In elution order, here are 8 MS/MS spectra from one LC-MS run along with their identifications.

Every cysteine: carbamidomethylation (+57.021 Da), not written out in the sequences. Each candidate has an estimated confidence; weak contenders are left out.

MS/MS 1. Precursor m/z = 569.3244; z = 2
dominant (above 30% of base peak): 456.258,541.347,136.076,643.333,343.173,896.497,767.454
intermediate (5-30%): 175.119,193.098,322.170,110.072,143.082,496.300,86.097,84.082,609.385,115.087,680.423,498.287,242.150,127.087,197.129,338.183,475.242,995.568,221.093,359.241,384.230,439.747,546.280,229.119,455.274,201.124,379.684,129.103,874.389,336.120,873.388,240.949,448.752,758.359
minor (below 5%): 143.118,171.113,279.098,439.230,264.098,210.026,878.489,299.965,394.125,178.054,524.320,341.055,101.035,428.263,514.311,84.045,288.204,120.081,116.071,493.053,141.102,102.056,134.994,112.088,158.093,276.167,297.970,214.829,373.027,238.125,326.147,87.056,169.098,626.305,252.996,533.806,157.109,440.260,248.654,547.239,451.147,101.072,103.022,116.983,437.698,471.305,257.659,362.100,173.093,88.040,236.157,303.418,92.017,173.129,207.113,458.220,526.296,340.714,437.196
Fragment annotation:
m/z 175.119: y1 +R
m/z 288.204: y2 +I
m/z 359.241: y3 +A
m/z 496.300: y4 +H
m/z 609.385: y5 +L
m/z 680.423: y6 +A
m/z 340.714: y6^2+
m/z 767.454: y7 +S
m/z 384.230: y7^2+
m/z 896.497: y8 +E
m/z 448.752: y8^2+
m/z 995.568: y9 +V
m/z 498.287: y9^2+
m/z 533.806: y10^2+ +A
m/z 143.082: b2 +AA
m/z 242.150: b3 +V
m/z 157.109: y1-H2O
m/z 158.093: y1-NH3
m/z 878.489: y8-H2O
m/z 439.747: y8-H2O^2+
m/z 115.087: a2
m/z 84.045: immonium E-H2O
m/z 86.097: immonium L/I
m/z 102.056: immonium E
m/z 110.072: immonium H
m/z 112.088: immonium R-NH3
Best candidate: AAVESALHAIR
How sure: 99%
Other candidates: none in contention
Chemical formula: C49H84N16O15
Share of listed intensity explained: 29%
Bonds covered: 10 of 10
Measured neutral mass: 1136.634 Da

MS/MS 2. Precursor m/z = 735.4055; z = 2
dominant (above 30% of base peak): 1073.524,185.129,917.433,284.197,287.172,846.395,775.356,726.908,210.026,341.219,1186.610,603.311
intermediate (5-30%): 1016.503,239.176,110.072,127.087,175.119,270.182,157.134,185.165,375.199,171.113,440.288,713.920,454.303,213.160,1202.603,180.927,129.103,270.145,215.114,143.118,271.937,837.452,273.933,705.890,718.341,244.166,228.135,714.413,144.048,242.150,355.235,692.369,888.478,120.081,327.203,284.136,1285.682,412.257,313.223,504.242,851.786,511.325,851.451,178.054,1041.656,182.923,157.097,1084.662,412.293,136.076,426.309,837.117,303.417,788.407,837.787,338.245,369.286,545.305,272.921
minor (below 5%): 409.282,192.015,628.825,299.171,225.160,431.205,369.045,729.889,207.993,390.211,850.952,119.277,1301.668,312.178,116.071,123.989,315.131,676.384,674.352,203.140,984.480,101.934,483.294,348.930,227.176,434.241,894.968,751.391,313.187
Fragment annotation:
m/z 375.199: y3 +REA
m/z 504.242: y4 +E
m/z 603.311: y5 +V
m/z 718.341: y6 +D
m/z 775.356: y7 +G
m/z 846.395: y8 +A
m/z 917.433: y9 +A
m/z 1016.503: y10 +V
m/z 1073.524: y11 +G
m/z 1186.610: y12 +I
m/z 1285.682: y13 +V
m/z 185.129: b2 +IA
m/z 284.197: b3 +V
m/z 454.303: b5 +IG
m/z 157.134: a2
m/z 426.309: a5
m/z 129.103: int. GV-CO
m/z 143.118: int. AV-CO
m/z 157.097: int. GV
m/z 171.113: int. AV
m/z 185.165: int. VI-CO
m/z 213.160: int. VI
m/z 228.135: int. GVA
m/z 242.150: int. VAA
m/z 270.182: int. VIG
m/z 299.171: int. GVAA
m/z 315.131: int. AAGD
m/z 341.219: int. AVIG
Best candidate: IAVIGVAAGDVEREA
How sure: 99%
Other candidates: none in contention
Chemical formula: C63H108N18O22
Share of listed intensity explained: 55%
Bonds covered: 11 of 14
Measured neutral mass: 1468.796 Da

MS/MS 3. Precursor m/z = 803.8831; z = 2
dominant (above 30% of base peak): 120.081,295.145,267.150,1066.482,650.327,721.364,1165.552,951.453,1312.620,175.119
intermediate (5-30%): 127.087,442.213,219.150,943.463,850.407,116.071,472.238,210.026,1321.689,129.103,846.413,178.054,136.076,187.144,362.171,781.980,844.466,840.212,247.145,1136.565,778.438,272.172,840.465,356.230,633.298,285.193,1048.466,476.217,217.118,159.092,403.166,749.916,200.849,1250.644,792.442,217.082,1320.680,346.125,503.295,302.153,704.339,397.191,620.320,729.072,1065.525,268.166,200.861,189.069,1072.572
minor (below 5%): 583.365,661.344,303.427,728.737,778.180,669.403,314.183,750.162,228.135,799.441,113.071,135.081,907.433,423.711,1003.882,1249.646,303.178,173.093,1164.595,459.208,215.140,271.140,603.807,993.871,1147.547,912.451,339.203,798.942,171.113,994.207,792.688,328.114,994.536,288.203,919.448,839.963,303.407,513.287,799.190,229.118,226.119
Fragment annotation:
m/z 175.119: y1 +R
m/z 303.178: y2 +Q
m/z 650.327: y5 +PSY
m/z 721.364: y6 +A
m/z 850.407: y7 +E
m/z 951.453: y8 +T
m/z 1066.482: y9 +D
m/z 1165.552: y10 +V
m/z 1312.620: y11 +F
m/z 295.145: b2 +FF
m/z 442.213: b3 +F
m/z 633.298: y5-NH3
m/z 704.339: y6-NH3
m/z 1048.466: y9-H2O
m/z 1147.547: y10-H2O
m/z 267.150: a2
m/z 217.082: int. DT
m/z 219.150: int. FV-CO
m/z 247.145: int. FV
m/z 328.114: int. DTE-H2O
m/z 346.125: int. DTE
m/z 362.171: int. FVD
m/z 476.217: int. PSYQ
m/z 120.081: immonium F
m/z 136.076: immonium Y
Best candidate: FFFVDTEAPSYQR
How sure: 99%
Other candidates: none in contention
Chemical formula: C76H103N17O22
Share of listed intensity explained: 61%
Bonds covered: 9 of 12
Measured neutral mass: 1605.752 Da

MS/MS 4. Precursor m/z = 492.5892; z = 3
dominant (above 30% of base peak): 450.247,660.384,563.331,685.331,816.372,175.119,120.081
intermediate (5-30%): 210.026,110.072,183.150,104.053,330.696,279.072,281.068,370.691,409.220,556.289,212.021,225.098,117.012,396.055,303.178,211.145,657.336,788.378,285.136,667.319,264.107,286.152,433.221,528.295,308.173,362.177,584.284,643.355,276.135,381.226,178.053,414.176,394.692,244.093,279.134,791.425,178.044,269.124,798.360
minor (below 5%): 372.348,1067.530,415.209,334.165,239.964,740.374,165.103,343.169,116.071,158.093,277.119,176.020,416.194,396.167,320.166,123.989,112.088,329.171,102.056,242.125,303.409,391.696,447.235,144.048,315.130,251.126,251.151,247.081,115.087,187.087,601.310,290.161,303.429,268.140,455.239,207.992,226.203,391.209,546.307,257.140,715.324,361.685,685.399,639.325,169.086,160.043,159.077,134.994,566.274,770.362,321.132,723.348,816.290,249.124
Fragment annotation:
m/z 175.119: y1 +R
m/z 303.178: y2 +Q
m/z 450.247: y3 +F
m/z 563.331: y4 +L
m/z 660.384: y5 +P
m/z 330.696: y5^2+
m/z 791.425: y6 +M
m/z 1067.530: y8 +FE
m/z 159.077: b2 +TG
m/z 409.220: b4 +LH
m/z 556.289: b5 +F
m/z 685.331: b6 +E
m/z 343.169: b6^2+
m/z 816.372: b7 +M
m/z 158.093: y1-NH3
m/z 286.152: y2-NH3
m/z 433.221: y3-NH3
m/z 546.307: y4-NH3
m/z 643.355: y5-NH3
m/z 391.209: b4-H2O
m/z 667.319: b6-H2O
m/z 334.165: b6-H2O^2+
m/z 798.360: b7-H2O
m/z 381.226: a4
m/z 528.295: a5
m/z 657.336: a6
m/z 788.378: a7
m/z 183.150: int. PL-CO
m/z 211.145: int. PL
m/z 249.124: int. FE-CO
m/z 251.151: int. LH
m/z 257.140: int. HF-CO
m/z 276.135: int. FQ
m/z 277.119: int. FE
m/z 285.136: int. HF
m/z 308.173: int. GLH
m/z 396.167: int. HFE-H2O
m/z 414.176: int. HFE
m/z 455.239: int. GLHF
m/z 102.056: immonium E
m/z 104.053: immonium M
m/z 110.072: immonium H
m/z 112.088: immonium R-NH3
m/z 120.081: immonium F
Best candidate: TGLHFEMPLFQR
How sure: 99%
Other candidates: none in contention
Chemical formula: C68H102N18O17S
Share of listed intensity explained: 69%
Bonds covered: 9 of 11
Measured neutral mass: 1474.746 Da

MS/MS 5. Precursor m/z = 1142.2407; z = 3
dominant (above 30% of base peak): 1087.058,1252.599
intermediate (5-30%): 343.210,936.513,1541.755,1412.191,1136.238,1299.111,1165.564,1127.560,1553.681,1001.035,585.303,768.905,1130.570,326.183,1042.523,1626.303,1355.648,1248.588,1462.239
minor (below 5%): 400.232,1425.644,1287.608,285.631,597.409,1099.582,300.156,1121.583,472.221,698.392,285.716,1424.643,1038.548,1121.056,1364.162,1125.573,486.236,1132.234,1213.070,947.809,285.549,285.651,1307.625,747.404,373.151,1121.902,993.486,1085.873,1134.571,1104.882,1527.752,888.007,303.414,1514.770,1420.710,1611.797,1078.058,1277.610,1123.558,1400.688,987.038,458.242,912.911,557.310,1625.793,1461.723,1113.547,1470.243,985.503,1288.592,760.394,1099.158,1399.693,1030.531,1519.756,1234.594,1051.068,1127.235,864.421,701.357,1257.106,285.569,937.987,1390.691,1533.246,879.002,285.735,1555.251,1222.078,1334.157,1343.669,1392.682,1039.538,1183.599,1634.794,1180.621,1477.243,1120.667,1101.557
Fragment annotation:
m/z 343.210: y3 +PAR
m/z 701.357: y7
m/z 864.421: y8 +Y
m/z 1165.564: y11 +PGF
m/z 1252.599: y12 +S
m/z 1424.643: y14 +GD
m/z 1553.681: y15 +E
m/z 912.911: y17^2+ +RD
m/z 1257.106: y23^2+
m/z 1307.625: y24^2+ +T
m/z 1364.162: y25^2+ +L
m/z 1420.710: y26^2+ +L
m/z 1470.243: y27^2+ +V
m/z 1042.523: y28^3+ +W
m/z 300.156: b3 +IGE
m/z 486.236: b4 +W
m/z 585.303: b5 +V
m/z 698.392: b6 +L
m/z 879.002: b15^2+
m/z 936.513: b16^2+ +D
m/z 1001.035: b17^2+ +E
m/z 1087.058: b19^2+ +GD
m/z 1130.570: b20^2+ +S
m/z 1477.243: b27^2+
m/z 1541.755: b28^2+ +E
m/z 1625.793: b30^2+ +PA
m/z 326.183: y3-NH3
m/z 993.486: y9-H2O
m/z 1234.594: y12-H2O
m/z 1213.070: y22-NH3^2+
m/z 1248.588: y23-NH3^2+
m/z 1299.111: y24-NH3^2+
m/z 1355.648: y25-NH3^2+
m/z 1412.191: y26-NH3^2+
m/z 1461.723: y27-NH3^2+
m/z 1078.058: b19-H2O^2+
m/z 1121.583: b20-H2O^2+
m/z 1533.246: b28-NH3^2+
m/z 458.242: a4
m/z 557.310: a5
m/z 1136.238: precursor-H2O^3+
m/z 373.151: int. GEW
m/z 472.221: int. GEWV
m/z 1425.644: y14 iso1
m/z 1626.303: b30^2+ iso1
Best candidate: IGEWVLLTAGYQLRRDEGDSPGFYGATEPAR
How sure: 99%
Other candidates: none in contention
Chemical formula: C153H230N42O48
Share of listed intensity explained: 71%
Bonds covered: 17 of 30
Measured neutral mass: 3423.700 Da

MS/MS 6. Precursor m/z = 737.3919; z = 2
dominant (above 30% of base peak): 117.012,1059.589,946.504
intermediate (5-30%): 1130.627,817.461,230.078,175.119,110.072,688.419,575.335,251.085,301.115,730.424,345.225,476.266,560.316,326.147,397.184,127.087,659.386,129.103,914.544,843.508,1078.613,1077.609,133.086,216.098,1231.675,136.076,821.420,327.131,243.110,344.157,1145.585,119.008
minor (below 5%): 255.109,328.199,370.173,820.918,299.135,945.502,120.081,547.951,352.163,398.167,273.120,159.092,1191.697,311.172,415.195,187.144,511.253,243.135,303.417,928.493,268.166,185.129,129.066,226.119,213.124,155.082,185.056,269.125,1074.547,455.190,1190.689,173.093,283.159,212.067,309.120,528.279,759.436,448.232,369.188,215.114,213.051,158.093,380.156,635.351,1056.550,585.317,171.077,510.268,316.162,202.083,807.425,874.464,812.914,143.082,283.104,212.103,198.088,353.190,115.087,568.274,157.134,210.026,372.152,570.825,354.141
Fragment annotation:
m/z 175.119: y1 +R
m/z 345.225: y3 +GL
m/z 476.266: y4 +M
m/z 575.335: y5 +V
m/z 688.419: y6 +I
m/z 817.461: y7 +E
m/z 946.504: y8 +E
m/z 1059.589: y9 +L
m/z 1130.627: y10 +A
m/z 1231.675: y11 +T
m/z 129.066: b2 +AG
m/z 243.110: b3 +N
m/z 344.157: b4 +T
m/z 415.195: b5 +A
m/z 528.279: b6 +L
m/z 158.093: y1-NH3
m/z 328.199: y3-NH3
m/z 928.493: y8-H2O
m/z 326.147: b4-H2O
m/z 327.131: b4-NH3
m/z 397.184: b5-H2O
m/z 398.167: b5-NH3
m/z 510.268: b6-H2O
m/z 511.253: b6-NH3
m/z 215.114: a3
m/z 316.162: a4
m/z 255.109: int. GNT-H2O
m/z 273.120: int. GNT
Best candidate: AGNTALEEIVMGLR
How sure: 99%
Other candidates: none in contention
Chemical formula: C62H108N18O21S
Share of listed intensity explained: 39%
Bonds covered: 11 of 13
Measured neutral mass: 1472.769 Da

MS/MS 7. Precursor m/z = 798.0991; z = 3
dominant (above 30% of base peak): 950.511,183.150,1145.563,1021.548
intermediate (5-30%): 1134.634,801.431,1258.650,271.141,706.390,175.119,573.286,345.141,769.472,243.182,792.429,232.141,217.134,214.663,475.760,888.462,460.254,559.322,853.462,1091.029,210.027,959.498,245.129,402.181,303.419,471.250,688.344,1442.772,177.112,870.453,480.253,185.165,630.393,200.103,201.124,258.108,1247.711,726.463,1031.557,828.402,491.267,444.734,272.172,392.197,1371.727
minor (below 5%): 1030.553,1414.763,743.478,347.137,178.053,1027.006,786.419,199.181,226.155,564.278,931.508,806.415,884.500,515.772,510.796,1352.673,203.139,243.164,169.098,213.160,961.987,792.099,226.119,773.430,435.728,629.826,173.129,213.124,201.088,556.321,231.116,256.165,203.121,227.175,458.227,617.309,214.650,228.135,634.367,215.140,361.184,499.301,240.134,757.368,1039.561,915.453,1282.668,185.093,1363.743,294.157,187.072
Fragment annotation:
m/z 175.119: y1 +R
m/z 232.141: y2 +G
m/z 361.184: y3 +E
m/z 460.254: y4 +V
m/z 559.322: y5 +V
m/z 706.390: y6 +F
m/z 853.462: y7 +F
m/z 950.511: y8 +P
m/z 475.760: y8^2+
m/z 1021.548: y9 +A
m/z 1134.634: y10 +I
m/z 1247.711: y11 +L
m/z 231.116: b2 +MV
m/z 617.309: b5 +RET
m/z 688.344: b6 +A
m/z 801.431: b7 +L
m/z 888.462: b8 +S
m/z 444.734: b8^2+
m/z 959.498: b9 +A
m/z 480.253: b9^2+
m/z 515.772: b10^2+ +A
m/z 1145.563: b11 +D
m/z 573.286: b11^2+
m/z 1258.650: b12 +L
m/z 629.826: b12^2+
m/z 1371.727: b13 +I
m/z 1442.772: b14 +A
m/z 870.453: b8-H2O
m/z 435.728: b8-H2O^2+
m/z 471.250: b9-H2O^2+
m/z 564.278: b11-H2O^2+
m/z 203.121: a2
m/z 773.430: a7
m/z 931.508: a9
m/z 792.099: precursor-H2O^3+
m/z 792.429: precursor-NH3^3+
m/z 169.098: int. AP
m/z 173.129: int. LS-CO
m/z 187.072: int. AD
m/z 199.181: int. LI-CO
m/z 201.124: int. LS
m/z 217.134: int. PF-CO
m/z 227.175: int. LI
m/z 245.129: int. PF
m/z 258.108: int. AAD
m/z 345.141: int. SAAD
m/z 392.197: int. PFF
m/z 491.267: int. PFFV
Best candidate: MVRETALSAADLIAPFFVVEGR
How sure: 99%
Other candidates: none in contention
Chemical formula: C108H174N28O31S
Share of listed intensity explained: 65%
Bonds covered: 18 of 21
Measured neutral mass: 2391.275 Da

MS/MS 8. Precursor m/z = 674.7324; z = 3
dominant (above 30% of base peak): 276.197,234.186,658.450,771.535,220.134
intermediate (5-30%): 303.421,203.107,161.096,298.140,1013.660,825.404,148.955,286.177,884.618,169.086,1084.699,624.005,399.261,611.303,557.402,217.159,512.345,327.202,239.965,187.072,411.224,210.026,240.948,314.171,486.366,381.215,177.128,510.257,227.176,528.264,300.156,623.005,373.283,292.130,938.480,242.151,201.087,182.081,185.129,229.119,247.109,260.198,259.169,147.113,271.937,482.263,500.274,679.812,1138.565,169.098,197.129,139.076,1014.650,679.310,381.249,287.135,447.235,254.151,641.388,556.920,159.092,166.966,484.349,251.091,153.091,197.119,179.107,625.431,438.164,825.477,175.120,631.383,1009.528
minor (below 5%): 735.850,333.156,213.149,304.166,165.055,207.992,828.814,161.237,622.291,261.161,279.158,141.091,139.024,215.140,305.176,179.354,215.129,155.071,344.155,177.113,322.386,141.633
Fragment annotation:
m/z 147.113: y1 +K
m/z 260.198: y2 +L
m/z 373.283: y3 +L
m/z 486.366: y4 +L
m/z 557.402: y5 +A
m/z 658.450: y6 +T
m/z 771.535: y7 +I
m/z 884.618: y8 +L
m/z 1013.660: y9 +E
m/z 1084.699: y10 +A
m/z 187.072: b2 +EG
m/z 300.156: b3 +I
m/z 528.264: b5 +VE
m/z 825.404: b8 +PAE
m/z 938.480: b9 +L
m/z 1009.528: b10 +A
m/z 1138.565: b11 +E
m/z 381.215: b4-H2O
m/z 510.257: b5-H2O
m/z 500.274: a5
m/z 286.177: int. ITA
m/z 298.140: int. EPA
m/z 314.171: int. AEL
m/z 399.261: int. LITA
m/z 411.224: int. PAEL
m/z 482.263: int. PAELA
m/z 611.303: int. PAELAE
Best candidate: EGIVEPAELAELITALLLK
How sure: 99%
Other candidates: none in contention
Chemical formula: C93H160N20O29
Share of listed intensity explained: 35%
Bonds covered: 14 of 18
Measured neutral mass: 2021.175 Da

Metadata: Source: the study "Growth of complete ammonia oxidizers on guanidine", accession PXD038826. Species: Candidatus Nitrospira inopinata. Proteomics of the comammox bacterium Nitrospira inopinata grown on guanidine or ammonium as sole substrate. The design compares protein expression between the two substrate treatments, with replicate cultures. Proteolysis: trypsin. The peptide ions were fragmented by HCD; the mass spectrometer was Q Exactive HF.